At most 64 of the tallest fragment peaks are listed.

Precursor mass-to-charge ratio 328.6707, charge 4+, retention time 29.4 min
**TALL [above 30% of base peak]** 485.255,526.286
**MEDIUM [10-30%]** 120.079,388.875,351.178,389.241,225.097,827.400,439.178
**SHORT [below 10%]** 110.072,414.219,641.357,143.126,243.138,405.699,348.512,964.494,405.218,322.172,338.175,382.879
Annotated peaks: none made
Best match: unassigned

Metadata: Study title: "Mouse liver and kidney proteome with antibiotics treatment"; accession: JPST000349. Material from Mus musculus was analysed. Conditions of this sample: material: liver. Cleavage enzyme: trypsin. Spectra from TripleTOF 5600.